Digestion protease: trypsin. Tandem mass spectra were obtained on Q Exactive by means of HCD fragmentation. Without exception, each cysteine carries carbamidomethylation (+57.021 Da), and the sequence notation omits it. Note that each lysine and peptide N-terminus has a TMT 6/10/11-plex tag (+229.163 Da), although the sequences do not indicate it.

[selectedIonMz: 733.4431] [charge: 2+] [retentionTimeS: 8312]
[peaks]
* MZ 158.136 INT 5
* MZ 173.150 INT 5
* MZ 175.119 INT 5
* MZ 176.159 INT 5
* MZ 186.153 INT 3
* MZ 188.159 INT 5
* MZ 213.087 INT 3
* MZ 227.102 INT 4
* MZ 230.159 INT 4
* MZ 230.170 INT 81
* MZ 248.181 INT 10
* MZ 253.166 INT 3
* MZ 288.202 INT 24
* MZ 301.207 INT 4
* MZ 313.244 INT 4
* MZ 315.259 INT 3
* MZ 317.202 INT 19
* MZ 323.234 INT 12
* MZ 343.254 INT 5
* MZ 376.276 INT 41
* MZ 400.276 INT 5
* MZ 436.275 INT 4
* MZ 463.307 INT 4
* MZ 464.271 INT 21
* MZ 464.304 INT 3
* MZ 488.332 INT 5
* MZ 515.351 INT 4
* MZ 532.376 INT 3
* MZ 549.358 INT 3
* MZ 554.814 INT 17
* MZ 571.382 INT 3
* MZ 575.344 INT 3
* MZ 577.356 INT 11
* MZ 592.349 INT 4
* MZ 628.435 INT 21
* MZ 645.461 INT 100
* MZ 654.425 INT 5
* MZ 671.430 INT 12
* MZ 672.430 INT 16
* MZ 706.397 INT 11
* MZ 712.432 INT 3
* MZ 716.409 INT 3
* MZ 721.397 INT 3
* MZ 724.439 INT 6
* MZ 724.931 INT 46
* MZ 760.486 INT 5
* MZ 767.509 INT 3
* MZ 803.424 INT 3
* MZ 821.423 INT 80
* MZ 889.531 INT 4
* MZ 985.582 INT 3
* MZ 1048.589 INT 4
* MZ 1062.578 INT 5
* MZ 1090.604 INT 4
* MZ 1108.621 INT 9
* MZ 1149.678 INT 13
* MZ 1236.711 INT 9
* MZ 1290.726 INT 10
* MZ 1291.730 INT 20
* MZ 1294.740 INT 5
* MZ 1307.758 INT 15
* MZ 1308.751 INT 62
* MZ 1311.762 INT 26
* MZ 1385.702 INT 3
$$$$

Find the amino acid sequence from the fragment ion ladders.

A neutral mass of 1464.872 Da follows from the precursor at m/z 733.4431 with charge 2+.

Here is the y series, read from the C-terminus and starting from water plus a proton (19.018):
y1 376.276: +357.258 = K(+229.16)
y2 532.376: +156.100 = R
y3 645.461: +113.085 = L/I
y4 760.486: +115.025 = D
y5 889.531: +129.045 = E
y7 1149.678: +260.147 = a gap that fits F + L/I (order open)
Beyond the last y ion, up to the whole peptide (MH+): 316.20 = S with the terminal +229.16

Here is the b series, read from the N-terminus and starting from a proton (1.007):
b1 317.202: +316.195 = S with the terminal +229.16
b2 464.271: +147.069 = F
b3 577.356: +113.085 = L/I
b4 706.397: +129.041 = E
b5 821.423: +115.026 = D
b7 1090.604: +269.181 = a gap that fits L/I + R (order open)
The whole peptide (MH+ - H2O) lies 357.26 above the last b ion, matching K(+229.16)

SFLEDIRK is the matched peptide, and its calculated mass is 1464.871 Da. The ladders do not distinguish L from I.

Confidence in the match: 0.99
Explained peaks:
intact tag 230.170
b1 317.202
y1 376.276
a2 436.275
b2 464.271
y2-NH3 515.351
y2 532.376
a3 549.358
y7^2 575.344
b3 577.356
y3-NH3 628.435
y3 645.461
b4 706.397
prec-H2O^2 724.439
prec-NH3^2 724.931
y4 760.486
b5 821.423
y5 889.531
y6-NH3 985.582
b7 1090.604
y7 1149.678